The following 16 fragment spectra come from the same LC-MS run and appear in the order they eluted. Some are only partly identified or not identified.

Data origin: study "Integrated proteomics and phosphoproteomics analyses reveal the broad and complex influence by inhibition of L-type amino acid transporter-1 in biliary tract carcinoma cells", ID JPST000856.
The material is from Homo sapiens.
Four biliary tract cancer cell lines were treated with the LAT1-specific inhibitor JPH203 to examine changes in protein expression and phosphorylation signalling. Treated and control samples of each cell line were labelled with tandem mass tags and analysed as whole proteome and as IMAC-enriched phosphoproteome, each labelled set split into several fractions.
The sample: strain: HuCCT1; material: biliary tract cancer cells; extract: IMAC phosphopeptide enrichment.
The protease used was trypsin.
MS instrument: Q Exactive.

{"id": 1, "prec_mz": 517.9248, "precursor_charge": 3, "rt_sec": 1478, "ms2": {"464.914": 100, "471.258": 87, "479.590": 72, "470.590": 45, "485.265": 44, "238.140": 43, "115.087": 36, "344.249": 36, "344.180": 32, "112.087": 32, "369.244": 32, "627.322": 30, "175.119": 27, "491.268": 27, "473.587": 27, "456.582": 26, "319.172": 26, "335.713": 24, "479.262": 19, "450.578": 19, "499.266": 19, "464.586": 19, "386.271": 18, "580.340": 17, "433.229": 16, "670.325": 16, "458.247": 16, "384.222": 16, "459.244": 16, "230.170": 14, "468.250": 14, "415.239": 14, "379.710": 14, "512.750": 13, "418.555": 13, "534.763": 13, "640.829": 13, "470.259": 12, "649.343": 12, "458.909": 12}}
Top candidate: (tmt)-RPNTS(ph)PDRGSR (0.95); or (tmt)-RPNT(ph)SPDRGSR (0.05)
Backbone bonds with an ion: 5 of 10; From protein: Zinc finger CCCH domain-containing protein 18 (ZC3H18, Q86VM9); Order not fixed by the main ion series: P2-S5, P6-D7, G9-S10
Fragment matches (first sequence): 175.119 y1; 319.172 y3; 238.140 y4^2+; 344.180 y6^2+; 386.271 b1; 458.247 y4-17; 670.325 y6-17; 534.763 y10-98^2+; 580.340 b3-17; 384.222 b5-98^2+; 485.265 precursor-98^3+; 112.087 immonium R-17; 230.170 cleaved tag

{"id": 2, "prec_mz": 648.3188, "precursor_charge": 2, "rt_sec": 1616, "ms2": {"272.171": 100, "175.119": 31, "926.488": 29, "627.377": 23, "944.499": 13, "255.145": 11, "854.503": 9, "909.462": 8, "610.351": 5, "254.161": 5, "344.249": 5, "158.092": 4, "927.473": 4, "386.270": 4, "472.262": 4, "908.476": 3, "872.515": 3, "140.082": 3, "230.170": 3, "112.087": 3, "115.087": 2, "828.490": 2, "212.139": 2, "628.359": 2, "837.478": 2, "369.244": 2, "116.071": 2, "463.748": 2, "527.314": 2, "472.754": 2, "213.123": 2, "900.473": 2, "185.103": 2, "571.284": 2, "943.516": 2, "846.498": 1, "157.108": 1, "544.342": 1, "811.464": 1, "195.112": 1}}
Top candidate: (tmt)-RTGT(ph)PSDPR (0.90); or (tmt)-RTGTPS(ph)DPR (0.05)
Backbone bonds with an ion: 5 of 8; From protein: Catenin delta-1 (CTNND1, O60716); Order not fixed by the main ion series: T2-G3, P5-D7
Fragment matches (first sequence): 175.119 y1; 272.171 y2; 571.284 y5; 386.270 b1; 544.342 b3; 157.108 y1-18; 158.092 y1-17; 254.161 y2-18; 255.145 y2-17; 527.314 b3-17; 627.377 b4-98; 811.464 b6-98; 926.488 b7-98; 463.748 b7-98^2+; 112.087 immonium R-17; 230.170 cleaved tag

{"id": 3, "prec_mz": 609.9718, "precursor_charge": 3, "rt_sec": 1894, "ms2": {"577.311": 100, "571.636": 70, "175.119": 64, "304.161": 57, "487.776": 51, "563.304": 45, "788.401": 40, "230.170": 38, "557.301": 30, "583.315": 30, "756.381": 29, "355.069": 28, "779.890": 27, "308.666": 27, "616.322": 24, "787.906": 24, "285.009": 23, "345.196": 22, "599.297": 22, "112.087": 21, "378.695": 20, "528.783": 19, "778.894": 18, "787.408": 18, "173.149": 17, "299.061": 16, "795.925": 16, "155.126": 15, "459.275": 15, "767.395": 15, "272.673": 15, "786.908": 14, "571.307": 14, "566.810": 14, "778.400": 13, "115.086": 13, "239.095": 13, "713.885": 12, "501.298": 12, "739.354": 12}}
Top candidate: (tmt)-DRDAS(ph)PSK(tmt)EER (0.99)
Backbone bonds with an ion: 6 of 10; From protein: Probable ATP-dependent RNA helicase DDX23 (DDX23, Q9BUQ8); Order not fixed by the main ion series: A4-S5, P6-E9
Fragment matches: 175.119 y1; 304.161 y2; 487.776 y6^2+; 345.196 b1; 501.298 b2; 616.322 b3; 308.666 b3^2+; 599.297 b3-17; 756.381 b5-98; 378.695 b5-98^2+; 713.885 b9-98^2+; 577.311 precursor-98^3+; 112.087 immonium R-17; 230.170 cleaved tag

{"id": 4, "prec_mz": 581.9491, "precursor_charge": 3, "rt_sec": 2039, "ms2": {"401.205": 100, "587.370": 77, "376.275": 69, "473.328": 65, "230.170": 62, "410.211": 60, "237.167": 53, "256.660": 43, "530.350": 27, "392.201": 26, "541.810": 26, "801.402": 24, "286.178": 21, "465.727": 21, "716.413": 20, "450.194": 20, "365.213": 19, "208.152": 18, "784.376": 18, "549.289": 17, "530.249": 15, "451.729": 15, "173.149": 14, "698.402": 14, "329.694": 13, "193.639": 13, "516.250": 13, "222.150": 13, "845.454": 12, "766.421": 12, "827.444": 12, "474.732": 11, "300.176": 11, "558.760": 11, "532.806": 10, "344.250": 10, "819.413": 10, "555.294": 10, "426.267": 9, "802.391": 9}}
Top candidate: (tmt)-RGS(ph)SSDEEGGPK(tmt) (0.90); or (tmt)-RGSS(ph)SDEEGGPK(tmt) (0.05)
Backbone bonds with an ion: 8 of 11; From protein: A-kinase anchor protein 12 (AKAP12, Q02952); Order not fixed by the main ion series: S3-D6
Fragment matches (first sequence): 376.275 y1; 473.328 y2; 237.167 y2^2+; 530.350 y3; 587.370 y4; 716.413 y5; 845.454 y6; 193.639 b1^2+; 222.150 b2^2+; 450.194 b6^2+; 698.402 y5-18; 827.444 y6-18; 426.267 b2-17; 256.660 b3-98^2+; 300.176 b4-98^2+; 801.402 b6-98; 401.205 b6-98^2+; 465.727 b7-98^2+; 530.249 b8-98^2+; 558.760 b9-98^2+; 549.289 precursor-98^3+; 230.170 cleaved tag

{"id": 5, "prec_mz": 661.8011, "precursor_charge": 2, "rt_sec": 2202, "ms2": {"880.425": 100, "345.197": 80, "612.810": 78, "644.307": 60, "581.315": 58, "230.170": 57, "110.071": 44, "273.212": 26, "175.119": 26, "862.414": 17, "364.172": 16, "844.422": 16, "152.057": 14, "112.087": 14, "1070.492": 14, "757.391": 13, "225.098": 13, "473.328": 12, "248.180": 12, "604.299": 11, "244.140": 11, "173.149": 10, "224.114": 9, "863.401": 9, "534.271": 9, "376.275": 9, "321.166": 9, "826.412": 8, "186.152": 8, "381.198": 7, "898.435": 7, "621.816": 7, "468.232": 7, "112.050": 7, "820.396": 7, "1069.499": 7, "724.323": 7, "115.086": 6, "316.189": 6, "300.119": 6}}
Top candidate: (tmt)-DPSDLSHS(ph)R (0.99)
Backbone bonds with an ion: 5 of 8; From protein: Endonuclease/exonuclease/phosphatase family domain-containing protein 1 (EEPD1, Q7L9B9); Order not fixed by the main ion series: P2-D4, H7-S8
Fragment matches: 175.119 y1; 345.197 b1; 644.307 b4; 757.391 b5; 844.422 b6; 244.140 y2-98; 381.198 y3-98; 468.232 y4-98; 581.315 y5-98; 880.425 y8-98; 826.412 b6-18; 612.810 precursor-98^2+; 225.098 internal SH; 300.119 internal PSD; 110.071 immonium H; 112.087 immonium R-17; 230.170 cleaved tag

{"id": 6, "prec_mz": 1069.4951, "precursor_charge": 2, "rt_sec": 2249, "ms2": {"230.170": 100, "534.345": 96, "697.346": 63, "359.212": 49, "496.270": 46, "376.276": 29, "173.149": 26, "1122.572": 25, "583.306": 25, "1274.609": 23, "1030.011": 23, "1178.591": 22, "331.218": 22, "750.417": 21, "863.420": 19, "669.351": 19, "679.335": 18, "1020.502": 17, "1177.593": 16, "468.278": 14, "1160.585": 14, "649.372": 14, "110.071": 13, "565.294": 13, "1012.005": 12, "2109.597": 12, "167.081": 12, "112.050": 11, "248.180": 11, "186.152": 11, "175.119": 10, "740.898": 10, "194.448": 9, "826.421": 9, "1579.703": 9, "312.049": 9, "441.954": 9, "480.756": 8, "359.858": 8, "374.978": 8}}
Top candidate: (tmt)-EHSNPS(ph)PSQDTDGTK(tmt) (0.98)
Backbone bonds with an ion: 9 of 14; From protein: Signal-induced proliferation-associated 1-like protein 3 (SIPA1L3, O60292); Order not fixed by the main ion series: P5-S6, P7-D10, G13-T14
Fragment matches: 376.276 y1; 534.345 y3; 649.372 y4; 750.417 y5; 1177.593 y9; 359.212 b1; 496.270 b2; 583.306 b3; 697.346 b4; 565.294 b3-18; 679.335 b4-18; 863.420 b6-98; 331.218 a1; 468.278 a2; 669.351 a4; 1020.502 precursor-98^2+; 110.071 immonium H; 230.170 cleaved tag; 1178.591 y9 M+1

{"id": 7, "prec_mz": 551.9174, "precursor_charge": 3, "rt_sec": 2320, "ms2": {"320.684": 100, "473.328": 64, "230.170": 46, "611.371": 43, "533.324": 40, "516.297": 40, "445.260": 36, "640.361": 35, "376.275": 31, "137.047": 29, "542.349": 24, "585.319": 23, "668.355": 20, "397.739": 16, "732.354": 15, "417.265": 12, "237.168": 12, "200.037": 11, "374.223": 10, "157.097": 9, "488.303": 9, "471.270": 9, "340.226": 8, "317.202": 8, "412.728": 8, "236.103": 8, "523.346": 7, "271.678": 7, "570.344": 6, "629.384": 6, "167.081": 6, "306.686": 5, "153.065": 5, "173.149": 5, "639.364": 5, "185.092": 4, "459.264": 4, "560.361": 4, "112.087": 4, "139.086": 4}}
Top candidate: (tmt)-SGAAS(ph)M(ox)PSS(ph)PK(tmt) (0.70); or (tmt)-SGAAS(ph)M(ox)PS(ph)SPK(tmt) (0.20); or (tmt)-SGAASM(ox)PS(ph)S(ph)PK(tmt) (0.05)
From protein: Pleckstrin homology-like domain family B member 2 (PHLDB2, Q86SQ0)
Fragment matches (first sequence): 376.275 y1; 473.328 y2; 237.168 y2^2+; 317.202 b1; 374.223 b2; 445.260 b3; 516.297 b4; 542.349 y3-98; 271.678 y3-98^2+; 629.384 y4-98; 585.319 b5-98; 732.354 b6-98; 417.265 a3; 488.303 a4; 230.170 cleaved tag

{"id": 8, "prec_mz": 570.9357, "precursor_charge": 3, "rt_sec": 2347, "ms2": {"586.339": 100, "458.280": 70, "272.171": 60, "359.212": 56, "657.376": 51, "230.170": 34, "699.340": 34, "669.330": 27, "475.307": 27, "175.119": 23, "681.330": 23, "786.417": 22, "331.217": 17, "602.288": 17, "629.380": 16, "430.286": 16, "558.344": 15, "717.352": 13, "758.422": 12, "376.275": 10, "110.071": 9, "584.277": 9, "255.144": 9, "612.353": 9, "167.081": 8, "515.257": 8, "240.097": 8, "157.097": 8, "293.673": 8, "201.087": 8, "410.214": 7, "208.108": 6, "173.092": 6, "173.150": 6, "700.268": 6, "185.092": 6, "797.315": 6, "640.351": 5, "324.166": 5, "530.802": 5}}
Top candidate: (tmt)-EVQAEQPSSSS(ph)PR (0.85); or (tmt)-EVQAEQPSSS(ph)SPR (0.05)
Backbone bonds with an ion: 9 of 12; From protein: RNA-binding motif protein, X-linked 2 (RBMX2, Q9Y388); Order not fixed by the main ion series: S8-S11
Fragment matches (first sequence): 175.119 y1; 272.171 y2; 700.268 y6; 797.315 y7; 359.212 b1; 458.280 b2; 586.339 b3; 657.376 b4; 786.417 b5; 255.144 y2-17; 515.257 y5-98; 602.288 y6-98; 699.340 y7-98; 640.351 b4-17; 331.217 a1; 430.286 a2; 558.344 a3; 629.380 a4; 758.422 a5; 157.097 internal PS-28; 167.081 internal PS-18; 173.092 internal AE-28; 185.092 internal PS; 201.087 internal AE; 230.170 cleaved tag

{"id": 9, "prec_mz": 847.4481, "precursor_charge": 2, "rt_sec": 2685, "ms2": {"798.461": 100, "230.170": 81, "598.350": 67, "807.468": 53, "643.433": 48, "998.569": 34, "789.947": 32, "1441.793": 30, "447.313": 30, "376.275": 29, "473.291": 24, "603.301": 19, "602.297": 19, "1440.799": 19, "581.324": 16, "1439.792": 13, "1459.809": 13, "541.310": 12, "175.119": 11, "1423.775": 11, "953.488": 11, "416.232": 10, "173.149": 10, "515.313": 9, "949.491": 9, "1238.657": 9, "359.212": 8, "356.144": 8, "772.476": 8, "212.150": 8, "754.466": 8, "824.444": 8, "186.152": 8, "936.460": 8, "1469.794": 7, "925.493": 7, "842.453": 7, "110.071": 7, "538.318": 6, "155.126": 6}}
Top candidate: (tmt)-ERT(ph)PEEPVAK(tmt) (0.99)
Backbone bonds with an ion: 7 of 9; From protein: Zinc finger protein 512B (ZNF512B, Q96KM6); Order not fixed by the main ion series: P4-E5, P7-V8
Fragment matches: 376.275 y1; 447.313 y2; 643.433 y4; 772.476 y5; 998.569 y7; 359.212 b1; 515.313 b2; 754.466 y5-18; 541.310 y8-98^2+; 598.350 b3-98; 824.444 b5-98; 953.488 b6-98; 798.461 precursor-98^2+; 356.144 internal PEE; 230.170 cleaved tag

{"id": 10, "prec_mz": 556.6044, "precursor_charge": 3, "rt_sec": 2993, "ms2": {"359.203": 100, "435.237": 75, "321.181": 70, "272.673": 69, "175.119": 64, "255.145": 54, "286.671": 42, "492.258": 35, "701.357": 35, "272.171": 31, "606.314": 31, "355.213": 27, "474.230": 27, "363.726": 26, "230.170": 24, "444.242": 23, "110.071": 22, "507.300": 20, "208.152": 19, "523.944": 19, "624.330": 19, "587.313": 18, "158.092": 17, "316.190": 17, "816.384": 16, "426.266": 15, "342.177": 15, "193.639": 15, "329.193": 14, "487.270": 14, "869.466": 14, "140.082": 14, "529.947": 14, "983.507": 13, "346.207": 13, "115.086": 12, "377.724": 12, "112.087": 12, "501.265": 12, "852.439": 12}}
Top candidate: (tmt)-RGES(ph)LDNLDSPR (0.99)
Backbone bonds with an ion: 9 of 11; From protein: LIM domain only protein 7 (LMO7, Q8WWI1); Order not fixed by the main ion series: G2-E3, S4-L5
Fragment matches: 175.119 y1; 272.171 y2; 359.203 y3; 474.230 y4; 587.313 y5; 701.357 y6; 816.384 y7; 193.639 b1^2+; 286.671 b3^2+; 158.092 y1-17; 255.145 y2-17; 342.177 y3-17; 426.266 b2-17; 321.181 b4-98^2+; 377.724 b5-98^2+; 869.466 b6-98; 435.237 b6-98^2+; 983.507 b7-98; 492.258 b7-98^2+; 606.314 b9-98^2+; 523.944 precursor-98^3+; 112.087 immonium R-17; 230.170 cleaved tag

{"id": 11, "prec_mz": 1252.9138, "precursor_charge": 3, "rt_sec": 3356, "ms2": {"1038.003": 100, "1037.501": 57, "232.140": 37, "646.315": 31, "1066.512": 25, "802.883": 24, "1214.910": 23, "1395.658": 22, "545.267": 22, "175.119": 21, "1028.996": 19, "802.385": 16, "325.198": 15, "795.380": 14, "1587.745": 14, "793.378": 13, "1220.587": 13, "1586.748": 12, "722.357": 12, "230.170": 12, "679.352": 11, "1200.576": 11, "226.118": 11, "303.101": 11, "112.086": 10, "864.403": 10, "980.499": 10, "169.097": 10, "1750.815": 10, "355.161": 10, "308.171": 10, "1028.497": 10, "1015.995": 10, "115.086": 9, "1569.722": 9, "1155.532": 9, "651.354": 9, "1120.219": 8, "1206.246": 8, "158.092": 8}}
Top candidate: (ac)-MEPAPARS(ph)PRPQQDPARPQEPTMPPPETPSEGR (0.90)
Backbone bonds with an ion: 9 of 32; From protein: Protein PML (PML, P29590); Order not fixed by the main ion series: M1-E2, P3-R7, S8-D14, P15-E20, P21-M23, P24-E27, P29-E31
Fragment matches: 175.119 y1; 232.140 y2; 545.267 y5; 646.315 y6; 1066.512 y10; 1395.658 y13; 1037.501 y19^2+; 303.101 b2; 795.380 b7; 158.092 y1-17; 1028.497 y19-18^2+; 1028.996 y19-17^2+; 864.403 b8-98; 793.378 b14-98^2+; 169.097 internal PA; 226.118 internal PQ; 325.198 internal PAR; 355.161 internal PQE; 679.352 internal PARPQE; 722.357 internal PRPQQD; 112.086 immonium R-17; 1038.003 y19^2+ M+1

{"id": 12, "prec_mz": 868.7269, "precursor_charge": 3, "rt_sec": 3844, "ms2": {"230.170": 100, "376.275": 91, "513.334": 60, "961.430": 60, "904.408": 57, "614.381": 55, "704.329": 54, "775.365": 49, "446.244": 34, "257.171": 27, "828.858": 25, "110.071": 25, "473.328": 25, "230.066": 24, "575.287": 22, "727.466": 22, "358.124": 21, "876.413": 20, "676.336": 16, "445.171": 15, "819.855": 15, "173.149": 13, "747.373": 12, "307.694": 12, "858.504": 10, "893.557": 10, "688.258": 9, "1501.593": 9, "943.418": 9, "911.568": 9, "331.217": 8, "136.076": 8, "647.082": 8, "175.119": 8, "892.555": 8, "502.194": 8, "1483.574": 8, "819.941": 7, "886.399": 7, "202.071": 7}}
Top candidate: (tmt)-TDEEAEGPYS(ph)DNEMLTHK(tmt) (0.80); or (tmt)-TDEEAEGPY(ph)SDNEMLTHK(tmt) (0.20)
From protein: Receptor expression-enhancing protein 3 (REEP3, Q6NUK4)
Fragment matches (first sequence): 376.275 y1; 513.334 y2; 257.171 y2^2+; 614.381 y3; 307.694 y3^2+; 727.466 y4; 858.504 y5; 331.217 b1; 446.244 b2; 575.287 b3; 704.329 b4; 775.365 b5; 904.408 b6; 961.430 b7; 886.399 b6-18; 943.418 b7-18; 676.336 a4; 747.373 a5; 876.413 a6; 110.071 immonium H; 136.076 immonium Y; 230.170 cleaved tag

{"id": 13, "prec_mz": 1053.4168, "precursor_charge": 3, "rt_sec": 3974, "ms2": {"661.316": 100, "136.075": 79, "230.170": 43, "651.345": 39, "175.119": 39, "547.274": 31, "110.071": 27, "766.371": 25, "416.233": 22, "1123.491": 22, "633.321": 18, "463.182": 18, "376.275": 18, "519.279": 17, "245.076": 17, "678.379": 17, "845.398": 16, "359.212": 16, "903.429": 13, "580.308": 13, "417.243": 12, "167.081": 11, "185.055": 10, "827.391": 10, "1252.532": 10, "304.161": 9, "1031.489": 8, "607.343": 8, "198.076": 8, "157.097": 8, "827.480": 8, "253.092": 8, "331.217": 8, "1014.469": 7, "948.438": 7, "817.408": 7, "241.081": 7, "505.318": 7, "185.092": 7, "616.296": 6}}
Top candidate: (tmt)-EGMNPSYDEYADS(ph)DEDQHDAYLER (0.70); or (tmt)-EGMNPSYDEY(ph)ADSDEDQHDAYLER (0.25)
From protein: FACT complex subunit SSRP1 (SSRP1, Q08945)
Fragment matches (first sequence): 175.119 y1; 304.161 y2; 417.243 y3; 580.308 y4; 651.345 y5; 766.371 y6; 903.429 y7; 1031.489 y8; 359.212 b1; 416.233 b2; 547.274 b3; 661.316 b4; 845.398 b6; 1123.491 b8; 1252.532 b9; 1014.469 y8-17; 827.391 b6-18; 331.217 a1; 519.279 a3; 633.321 a4; 817.408 a6; 157.097 internal PS-28; 167.081 internal PS-18; 185.092 internal PS; 245.076 internal DE; 253.092 internal HD; 463.182 internal PSYD; 110.071 immonium H; 136.075 immonium Y; 230.170 cleaved tag

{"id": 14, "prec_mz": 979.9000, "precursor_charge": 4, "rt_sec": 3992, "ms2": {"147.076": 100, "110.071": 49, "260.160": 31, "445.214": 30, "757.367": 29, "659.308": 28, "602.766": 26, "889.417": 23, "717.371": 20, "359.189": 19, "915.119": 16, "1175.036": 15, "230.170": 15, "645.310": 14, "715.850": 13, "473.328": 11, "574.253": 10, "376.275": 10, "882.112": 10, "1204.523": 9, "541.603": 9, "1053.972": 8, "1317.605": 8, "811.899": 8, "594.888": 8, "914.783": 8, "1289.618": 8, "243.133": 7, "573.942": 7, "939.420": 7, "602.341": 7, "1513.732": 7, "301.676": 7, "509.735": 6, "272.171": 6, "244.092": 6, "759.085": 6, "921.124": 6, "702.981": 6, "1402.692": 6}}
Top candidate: (tmt)-TRDDGDEEGLLT(ph)HS(ph)EEELEHSQDTDADDGALQ (0.30); or (tmt)-TRDDGDEEGLLT(ph)HSEEELEHS(ph)QDTDADDGALQ (0.30); or (tmt)-TRDDGDEEGLLT(ph)HSEEELEHSQDT(ph)DADDGALQ (0.20)
Fragment matches (first sequence): 147.076 y1; 260.160 y2; 602.341 b3; 301.676 b3^2+; 717.371 b4; 359.189 b4^2+; 889.417 b6; 445.214 b6^2+; 509.735 b7^2+; 574.253 b8^2+; 1204.523 b9; 602.766 b9^2+; 1317.605 b10; 659.308 b10^2+; 715.850 b11^2+; 243.133 y2-17; 757.367 b5-17; 1513.732 b12-98; 1289.618 a10; 244.092 internal QD; 110.071 immonium H; 230.170 cleaved tag

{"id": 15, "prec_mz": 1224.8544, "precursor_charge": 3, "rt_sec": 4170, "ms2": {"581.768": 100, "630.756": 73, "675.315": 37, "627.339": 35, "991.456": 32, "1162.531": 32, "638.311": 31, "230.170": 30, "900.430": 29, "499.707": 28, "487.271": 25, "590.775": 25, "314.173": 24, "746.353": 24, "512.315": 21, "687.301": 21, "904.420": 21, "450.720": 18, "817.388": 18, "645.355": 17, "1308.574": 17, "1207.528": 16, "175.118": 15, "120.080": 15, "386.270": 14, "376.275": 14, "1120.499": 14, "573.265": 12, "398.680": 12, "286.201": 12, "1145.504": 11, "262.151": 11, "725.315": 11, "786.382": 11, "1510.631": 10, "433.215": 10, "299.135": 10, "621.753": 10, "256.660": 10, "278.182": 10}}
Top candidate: (tmt)-RGS(ph)DASDFDLLETQSAC(cam)SDTSESSAAGGQGNSR (0.99)
Backbone bonds with an ion: 18 of 32; From protein: Microtubule-actin cross-linking factor 1, isoforms 6/7 (MACF1, O94854); Order not fixed by the main ion series: G2-D4, S6-D7, F8-D9, L11-C17, S18-D19, G27-Q29, G30-N31
Fragment matches: 175.118 y1; 262.151 y2; 433.215 y4; 675.315 y7; 746.353 y8; 817.388 y9; 904.420 y10; 991.456 y11; 1120.499 y12; 1207.528 y13; 1308.574 y14; 1510.631 y16; 386.270 b1; 725.315 b4; 398.680 b5^2+; 499.707 b7^2+; 630.756 b9^2+; 687.301 b10^2+; 512.315 b3-98; 256.660 b3-98^2+; 627.339 b4-98; 314.173 b4-98^2+; 900.430 b7-98; 450.720 b7-98^2+; 1162.531 b9-98; 581.768 b9-98^2+; 621.753 b9-18^2+; 638.311 b10-98^2+; 120.080 immonium F; 230.170 cleaved tag

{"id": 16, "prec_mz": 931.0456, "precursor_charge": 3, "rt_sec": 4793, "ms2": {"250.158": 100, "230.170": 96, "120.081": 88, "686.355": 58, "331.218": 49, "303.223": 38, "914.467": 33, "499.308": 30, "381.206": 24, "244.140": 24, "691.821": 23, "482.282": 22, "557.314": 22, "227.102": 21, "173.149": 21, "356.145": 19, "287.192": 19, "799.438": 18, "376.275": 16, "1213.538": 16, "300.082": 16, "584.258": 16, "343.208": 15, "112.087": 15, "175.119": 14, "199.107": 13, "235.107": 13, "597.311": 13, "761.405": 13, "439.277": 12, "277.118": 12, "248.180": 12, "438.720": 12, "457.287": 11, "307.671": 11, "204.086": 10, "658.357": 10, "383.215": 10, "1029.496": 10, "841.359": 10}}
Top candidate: (tmt)-TPEELDDS(ph)DFETEDFDVRS(ph)R (0.98)
Backbone bonds with an ion: 7 of 19; From protein: Catenin alpha-1 (CTNNA1, P35221); Order not fixed by the main ion series: P2-E3, S8-S19
Fragment matches: 175.119 y1; 331.218 b1; 557.314 b3; 686.355 b4; 799.438 b5; 914.467 b6; 1029.496 b7; 244.140 y2-98; 499.308 y4-98; 250.158 y4-98^2+; 307.671 y5-98^2+; 761.405 y6-98; 381.206 y6-98^2+; 438.720 y7-98^2+; 691.821 y11-98^2+; 1213.538 b9-98; 303.223 a1; 658.357 a4; 199.107 internal PE-28; 227.102 internal PE; 277.118 internal FE; 356.145 internal PEE; 584.258 internal PEELD; 112.087 immonium R-17; 120.081 immonium F; 230.170 cleaved tag